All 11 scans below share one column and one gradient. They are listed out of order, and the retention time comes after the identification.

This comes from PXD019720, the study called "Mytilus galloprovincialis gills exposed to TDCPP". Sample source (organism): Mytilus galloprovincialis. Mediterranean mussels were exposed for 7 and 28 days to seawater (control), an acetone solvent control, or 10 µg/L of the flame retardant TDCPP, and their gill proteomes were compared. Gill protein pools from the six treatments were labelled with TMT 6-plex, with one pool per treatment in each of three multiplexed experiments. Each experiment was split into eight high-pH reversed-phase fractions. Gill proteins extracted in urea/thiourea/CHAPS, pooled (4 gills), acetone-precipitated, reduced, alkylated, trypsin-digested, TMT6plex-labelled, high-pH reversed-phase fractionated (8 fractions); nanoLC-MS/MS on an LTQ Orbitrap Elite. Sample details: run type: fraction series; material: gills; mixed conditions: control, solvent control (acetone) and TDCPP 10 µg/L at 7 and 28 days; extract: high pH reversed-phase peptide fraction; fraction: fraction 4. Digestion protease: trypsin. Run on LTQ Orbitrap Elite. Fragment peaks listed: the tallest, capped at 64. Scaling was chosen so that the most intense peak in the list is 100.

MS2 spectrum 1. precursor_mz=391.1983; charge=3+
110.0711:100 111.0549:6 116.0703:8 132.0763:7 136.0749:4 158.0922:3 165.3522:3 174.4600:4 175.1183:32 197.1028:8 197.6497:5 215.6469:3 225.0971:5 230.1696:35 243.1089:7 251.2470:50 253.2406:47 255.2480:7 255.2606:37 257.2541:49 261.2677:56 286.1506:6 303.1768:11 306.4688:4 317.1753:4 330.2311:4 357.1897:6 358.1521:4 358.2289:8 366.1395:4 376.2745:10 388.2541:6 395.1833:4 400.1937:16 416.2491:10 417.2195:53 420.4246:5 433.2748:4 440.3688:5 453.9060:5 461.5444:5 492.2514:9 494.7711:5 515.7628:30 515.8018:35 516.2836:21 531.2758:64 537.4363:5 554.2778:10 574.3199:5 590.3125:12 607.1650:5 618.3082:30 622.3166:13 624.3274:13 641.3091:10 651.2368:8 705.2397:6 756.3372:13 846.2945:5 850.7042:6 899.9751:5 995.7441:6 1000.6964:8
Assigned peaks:
mz,ion
175.1183,y1+
303.1768,y2+
417.2195,y3+
554.2778,y4+
641.3091,y5+
756.3372,y6+
416.2491,b1+
531.2758,b2+
618.3082,b3+
158.0922,y1-NH3+
286.1506,y2-NH3+
400.1937,y3-NH3+
388.2541,a1+
590.3125,a3+
110.0711,imm. H
230.1696,intact tag
Proposed sequence: [+229.1629]-WDSHNQR (99%)
Elution time: 28.2 minutes

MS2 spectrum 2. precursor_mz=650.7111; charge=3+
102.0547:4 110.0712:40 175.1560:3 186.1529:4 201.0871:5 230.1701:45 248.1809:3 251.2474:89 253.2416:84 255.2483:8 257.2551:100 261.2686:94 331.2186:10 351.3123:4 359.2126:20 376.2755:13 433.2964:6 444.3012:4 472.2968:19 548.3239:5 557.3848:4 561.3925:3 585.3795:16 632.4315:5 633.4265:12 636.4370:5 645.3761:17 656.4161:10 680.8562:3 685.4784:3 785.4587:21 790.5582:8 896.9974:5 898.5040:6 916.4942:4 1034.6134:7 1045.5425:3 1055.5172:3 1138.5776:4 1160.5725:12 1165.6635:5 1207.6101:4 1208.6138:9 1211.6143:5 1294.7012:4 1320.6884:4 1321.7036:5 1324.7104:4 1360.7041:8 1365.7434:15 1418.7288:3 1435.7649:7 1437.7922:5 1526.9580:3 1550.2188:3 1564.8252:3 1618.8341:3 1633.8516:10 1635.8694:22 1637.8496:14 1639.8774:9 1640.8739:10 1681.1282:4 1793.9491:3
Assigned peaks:
mz,ion
376.2755,y1+
790.5582,y3+
1165.6635,y6+
1294.7012,y7+
1365.7434,y8+
359.2126,b1+
472.2968,b2+
585.3795,b3+
656.4161,b4+
785.4587,b5+
916.4942,b6+
1045.5425,b7+
1160.5725,b8+
331.2186,a1+
444.3012,a2+
557.3848,a3+
102.0547,imm. E
230.1701,intact tag
Proposed sequence: [+229.1629]-ELIAEMEDGK[+229.1629]K[+229.1629] (98%)
Elution time: 121.5 minutes

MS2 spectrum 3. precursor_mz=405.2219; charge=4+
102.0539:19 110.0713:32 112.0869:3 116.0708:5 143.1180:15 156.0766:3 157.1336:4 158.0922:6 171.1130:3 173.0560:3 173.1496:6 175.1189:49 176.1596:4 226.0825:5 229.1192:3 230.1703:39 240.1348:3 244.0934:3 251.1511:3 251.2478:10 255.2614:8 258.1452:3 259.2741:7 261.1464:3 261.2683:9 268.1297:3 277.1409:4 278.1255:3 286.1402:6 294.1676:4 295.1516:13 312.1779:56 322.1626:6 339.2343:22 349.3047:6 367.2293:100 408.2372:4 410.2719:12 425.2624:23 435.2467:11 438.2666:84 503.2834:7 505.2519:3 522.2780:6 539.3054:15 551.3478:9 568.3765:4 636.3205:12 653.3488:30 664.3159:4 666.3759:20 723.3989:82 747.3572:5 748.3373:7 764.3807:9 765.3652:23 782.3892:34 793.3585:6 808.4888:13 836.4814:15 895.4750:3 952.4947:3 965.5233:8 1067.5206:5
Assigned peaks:
mz,ion
175.1189,y1+
312.1779,y2+
425.2624,y3+
539.3054,y4+
653.3488,y5+
782.3892,y6+
895.4750,y7+
952.4947,y8+
1067.5206,y9+
367.2293,b1+
438.2666,b2+
551.3478,b3+
666.3759,b4+
723.3989,b5+
836.4814,b6+
965.5233,b7+
158.0922,y1-NH3+
294.1676,y2-H2O+
295.1516,y2-NH3+
408.2372,y3-NH3+
522.2780,y4-NH3+
636.3205,y5-NH3+
764.3807,y6-H2O+
765.3652,y6-NH3+
339.2343,a1+
410.2719,a2+
808.4888,a6+
143.1180,internal-GL-CO
171.1130,internal-GL
173.0560,internal-DG
226.0825,internal-EN-H2O
229.1192,internal-LD
244.0934,internal-EN
251.1511,internal-LH
286.1402,internal-LDG
102.0539,imm. E
110.0713,imm. H
112.0869,imm. R-NH3
230.1703,intact tag
Proposed sequence: [+229.1629]-HALDGLENNLHR (99%)
Elution time: 74.4 minutes

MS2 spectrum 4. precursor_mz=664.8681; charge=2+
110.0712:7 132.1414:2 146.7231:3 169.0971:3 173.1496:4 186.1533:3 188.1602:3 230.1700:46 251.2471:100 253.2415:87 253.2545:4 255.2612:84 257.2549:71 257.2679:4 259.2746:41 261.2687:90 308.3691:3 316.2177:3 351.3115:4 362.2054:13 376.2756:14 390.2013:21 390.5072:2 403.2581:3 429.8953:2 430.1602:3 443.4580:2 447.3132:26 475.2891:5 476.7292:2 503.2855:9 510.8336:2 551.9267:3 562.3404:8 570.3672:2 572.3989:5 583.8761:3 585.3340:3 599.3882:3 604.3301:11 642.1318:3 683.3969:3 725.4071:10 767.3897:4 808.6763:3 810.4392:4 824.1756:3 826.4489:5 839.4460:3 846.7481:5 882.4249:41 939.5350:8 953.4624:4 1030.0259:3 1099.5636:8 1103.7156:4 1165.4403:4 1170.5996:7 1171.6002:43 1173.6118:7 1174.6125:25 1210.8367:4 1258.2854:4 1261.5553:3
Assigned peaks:
mz,ion
376.2756,y1+
447.3132,y2+
562.3404,y3+
725.4071,y4+
826.4489,y5+
939.5350,y6+
390.2013,b1+
503.2855,b2+
604.3301,b3+
767.3897,b4+
882.4249,b5+
953.4624,b6+
362.2054,a1+
475.2891,a2+
230.1700,intact tag
Proposed sequence: [+229.1629]-C[+57.0215]LTYDAK[+229.1629] (99%)
Elution time: 86.9 minutes

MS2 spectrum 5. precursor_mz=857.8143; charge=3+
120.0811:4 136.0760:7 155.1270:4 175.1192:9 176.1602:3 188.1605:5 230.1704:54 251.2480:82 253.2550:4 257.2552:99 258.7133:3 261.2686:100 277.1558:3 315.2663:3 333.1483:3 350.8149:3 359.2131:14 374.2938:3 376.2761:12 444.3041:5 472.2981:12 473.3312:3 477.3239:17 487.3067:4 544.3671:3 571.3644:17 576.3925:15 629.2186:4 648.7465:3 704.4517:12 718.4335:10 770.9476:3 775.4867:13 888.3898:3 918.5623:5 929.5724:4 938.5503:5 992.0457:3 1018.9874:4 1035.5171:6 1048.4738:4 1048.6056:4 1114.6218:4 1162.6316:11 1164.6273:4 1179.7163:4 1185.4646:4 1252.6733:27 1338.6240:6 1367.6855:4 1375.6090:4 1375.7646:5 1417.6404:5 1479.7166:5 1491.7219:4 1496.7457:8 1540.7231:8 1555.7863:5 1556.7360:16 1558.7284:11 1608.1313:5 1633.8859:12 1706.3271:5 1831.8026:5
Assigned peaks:
mz,ion
376.2761,y1+
477.3239,y2+
576.3925,y3+
704.4517,y4+
775.4867,y5+
938.5503,y6+
1252.6733,y9+
1496.7457,y11+
359.2131,b1+
472.2981,b2+
571.3644,b3+
718.4335,b4+
1633.8859,b10+
1479.7166,y11-NH3+
444.3041,a2+
120.0811,imm. F
136.0760,imm. Y
230.1704,intact tag
Proposed sequence: [+229.1629]-ELVFK[+229.1629]EDGQEYAQVTK[+229.1629] (99%)
Elution time: 129.0 minutes

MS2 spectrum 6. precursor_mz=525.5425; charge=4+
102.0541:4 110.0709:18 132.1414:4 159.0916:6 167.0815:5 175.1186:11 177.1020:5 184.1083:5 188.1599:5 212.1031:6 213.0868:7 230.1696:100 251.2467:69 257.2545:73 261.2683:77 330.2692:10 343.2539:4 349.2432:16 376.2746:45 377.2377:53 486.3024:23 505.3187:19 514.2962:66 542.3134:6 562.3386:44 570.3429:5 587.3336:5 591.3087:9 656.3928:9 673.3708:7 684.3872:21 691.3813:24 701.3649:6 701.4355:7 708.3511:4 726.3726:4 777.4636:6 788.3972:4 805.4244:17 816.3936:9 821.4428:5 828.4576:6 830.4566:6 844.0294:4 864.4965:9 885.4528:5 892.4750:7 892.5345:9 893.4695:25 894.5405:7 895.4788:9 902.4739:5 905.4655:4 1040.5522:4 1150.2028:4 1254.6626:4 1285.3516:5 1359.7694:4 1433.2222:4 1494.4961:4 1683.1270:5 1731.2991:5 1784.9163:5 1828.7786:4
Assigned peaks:
mz,ion
376.2746,y1+
505.3187,y2+
562.3386,y3+
691.3813,y4+
805.4244,y5+
902.4739,y6+
377.2377,b1+
514.2962,b2+
726.3726,b4+
673.3708,y4-H2O+
788.3972,y5-NH3+
885.4528,y6-NH3+
349.2432,a1+
486.3024,a2+
570.3429,internal-PDK[+229.1629]
587.3336,internal-DK[+229.1629]N
684.3872,internal-PDK[+229.1629]N
895.4788,internal-PDK[+229.1629]NPN
102.0541,imm. E
110.0709,imm. H
230.1696,intact tag
Proposed sequence: [+229.1629]-FHPDK[+229.1629]NPNEGEK[+229.1629] (99%)
Elution time: 61.0 minutes

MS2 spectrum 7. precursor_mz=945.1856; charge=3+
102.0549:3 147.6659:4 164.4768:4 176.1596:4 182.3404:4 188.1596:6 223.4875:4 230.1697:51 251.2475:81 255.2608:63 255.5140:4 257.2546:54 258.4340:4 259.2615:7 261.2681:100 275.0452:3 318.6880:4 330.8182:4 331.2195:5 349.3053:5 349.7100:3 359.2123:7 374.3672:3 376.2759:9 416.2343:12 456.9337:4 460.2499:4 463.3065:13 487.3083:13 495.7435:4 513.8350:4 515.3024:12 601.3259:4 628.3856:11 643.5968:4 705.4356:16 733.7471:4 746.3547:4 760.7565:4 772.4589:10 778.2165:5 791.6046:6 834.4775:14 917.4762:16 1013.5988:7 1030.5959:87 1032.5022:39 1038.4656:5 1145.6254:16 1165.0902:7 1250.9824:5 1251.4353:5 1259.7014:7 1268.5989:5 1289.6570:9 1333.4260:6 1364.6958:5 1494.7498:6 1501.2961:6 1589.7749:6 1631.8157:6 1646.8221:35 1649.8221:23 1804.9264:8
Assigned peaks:
mz,ion
376.2759,y1+
463.3065,y2+
705.4356,y4+
834.4775,y5+
1030.5959,y7+
1145.6254,y8+
359.2123,b1+
416.2343,b2+
515.3024,b3+
628.3856,b4+
917.4762,b7+
1032.5022,b8+
331.2195,a1+
487.3083,a3+
772.4589,internal-DWK[+229.1629]L
102.0549,imm. E
230.1697,intact tag
Proposed sequence: [+229.1629]-EGVLSSDDWK[+229.1629]LDPVELESK[+229.1629] (99%)
Elution time: 171.3 minutes

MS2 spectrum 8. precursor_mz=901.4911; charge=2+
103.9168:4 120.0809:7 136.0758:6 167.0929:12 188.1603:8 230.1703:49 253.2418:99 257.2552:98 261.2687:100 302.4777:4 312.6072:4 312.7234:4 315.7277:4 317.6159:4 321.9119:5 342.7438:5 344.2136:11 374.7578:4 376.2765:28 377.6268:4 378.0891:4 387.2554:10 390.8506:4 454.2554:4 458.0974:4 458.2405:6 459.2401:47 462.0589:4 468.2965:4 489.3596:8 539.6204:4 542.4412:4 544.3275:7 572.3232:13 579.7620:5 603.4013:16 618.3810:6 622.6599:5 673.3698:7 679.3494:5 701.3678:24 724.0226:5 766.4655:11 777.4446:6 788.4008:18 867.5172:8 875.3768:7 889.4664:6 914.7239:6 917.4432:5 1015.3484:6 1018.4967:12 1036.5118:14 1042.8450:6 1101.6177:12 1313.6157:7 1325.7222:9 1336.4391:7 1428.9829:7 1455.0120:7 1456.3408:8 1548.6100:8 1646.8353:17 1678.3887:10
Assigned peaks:
mz,ion
376.2765,y1+
489.3596,y2+
603.4013,y3+
766.4655,y4+
867.5172,y5+
1101.6177,y7+
344.2136,b1+
459.2401,b2+
572.3232,b3+
701.3678,b4+
788.4008,b5+
1036.5118,b7+
1313.6157,b9+
1325.7222,y9-H2O+
1018.4967,b7-H2O+
544.3275,a3+
673.3698,a4+
120.0809,imm. F
136.0758,imm. Y
230.1703,intact tag
Proposed sequence: [+229.1629]-NDLESFTYNLK[+229.1629] (99%)
Elution time: 152.9 minutes

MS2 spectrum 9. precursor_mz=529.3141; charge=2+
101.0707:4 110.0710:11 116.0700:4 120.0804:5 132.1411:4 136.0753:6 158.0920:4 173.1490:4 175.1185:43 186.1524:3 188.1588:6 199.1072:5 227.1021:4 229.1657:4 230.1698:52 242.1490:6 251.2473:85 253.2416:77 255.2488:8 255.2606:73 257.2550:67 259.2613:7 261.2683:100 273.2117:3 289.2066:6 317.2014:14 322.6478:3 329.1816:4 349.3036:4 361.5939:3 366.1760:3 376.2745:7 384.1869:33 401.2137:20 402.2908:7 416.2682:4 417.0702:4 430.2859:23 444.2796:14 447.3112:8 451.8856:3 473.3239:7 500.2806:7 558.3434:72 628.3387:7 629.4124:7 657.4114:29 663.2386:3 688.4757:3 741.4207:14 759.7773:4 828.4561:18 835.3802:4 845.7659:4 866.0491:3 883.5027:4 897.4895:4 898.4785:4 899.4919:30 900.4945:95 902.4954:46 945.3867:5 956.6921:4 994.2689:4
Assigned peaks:
mz,ion
175.1185,y1+
401.2137,y3+
500.2806,y4+
628.3387,y5+
741.4207,y6+
317.2014,b1+
430.2859,b2+
558.3434,b3+
657.4114,b4+
883.5027,b6+
158.0920,y1-NH3+
384.1869,y3-NH3+
289.2066,a1+
402.2908,a2+
629.4124,a4+
101.0707,imm. Q
230.1698,intact tag
Proposed sequence: [+229.1629]-SIQVPER (95%)
Elution time: 70.1 minutes

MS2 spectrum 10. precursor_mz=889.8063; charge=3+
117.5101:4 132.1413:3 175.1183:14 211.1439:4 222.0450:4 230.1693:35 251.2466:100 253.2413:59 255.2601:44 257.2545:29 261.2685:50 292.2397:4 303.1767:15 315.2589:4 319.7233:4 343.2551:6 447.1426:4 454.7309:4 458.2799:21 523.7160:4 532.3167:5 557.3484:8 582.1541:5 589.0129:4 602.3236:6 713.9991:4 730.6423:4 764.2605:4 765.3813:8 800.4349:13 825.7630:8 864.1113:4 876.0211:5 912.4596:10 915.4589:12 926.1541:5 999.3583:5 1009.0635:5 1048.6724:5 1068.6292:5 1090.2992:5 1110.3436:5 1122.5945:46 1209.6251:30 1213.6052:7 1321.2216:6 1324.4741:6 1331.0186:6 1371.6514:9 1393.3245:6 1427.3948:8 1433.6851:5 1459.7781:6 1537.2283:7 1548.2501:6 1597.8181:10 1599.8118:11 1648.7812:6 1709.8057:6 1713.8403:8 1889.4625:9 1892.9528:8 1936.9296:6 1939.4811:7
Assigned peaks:
mz,ion
175.1183,y1+
303.1767,y2+
602.3236,y5+
765.3813,y6+
912.4596,y7+
1122.5945,y9+
1209.6251,y10+
343.2551,b1+
458.2799,b2+
557.3484,b3+
800.4349,b5+
915.4589,b6+
315.2589,a1+
230.1693,intact tag
Proposed sequence: [+229.1629]-LDVQDDEGK[+229.1629]SPLFYAVEQR (99%)
Elution time: 156.3 minutes

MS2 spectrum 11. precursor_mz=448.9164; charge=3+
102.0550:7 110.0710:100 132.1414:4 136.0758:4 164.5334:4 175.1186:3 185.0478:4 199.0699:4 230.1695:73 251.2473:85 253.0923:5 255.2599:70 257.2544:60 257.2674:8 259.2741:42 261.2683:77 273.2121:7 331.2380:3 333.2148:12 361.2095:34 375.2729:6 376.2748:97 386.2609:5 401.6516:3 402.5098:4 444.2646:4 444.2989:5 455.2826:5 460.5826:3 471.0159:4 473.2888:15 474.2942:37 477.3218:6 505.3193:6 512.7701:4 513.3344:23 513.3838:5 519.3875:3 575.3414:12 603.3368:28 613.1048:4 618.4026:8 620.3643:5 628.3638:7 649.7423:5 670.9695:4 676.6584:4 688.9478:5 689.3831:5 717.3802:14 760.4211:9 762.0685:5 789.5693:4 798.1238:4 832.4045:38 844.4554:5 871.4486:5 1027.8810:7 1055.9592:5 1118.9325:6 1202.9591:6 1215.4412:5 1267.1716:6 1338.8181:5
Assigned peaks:
mz,ion
376.2748,y1+
513.3344,y2+
628.3638,y3+
871.4486,y5+
361.2095,b1+
474.2942,b2+
603.3368,b3+
717.3802,b4+
832.4045,b5+
333.2148,a1+
575.3414,a3+
689.3831,a4+
102.0550,imm. E
110.0710,imm. H
230.1695,intact tag
Proposed sequence: [+229.1629]-MLENDHK[+229.1629] (99%)
Elution time: 55.4 minutes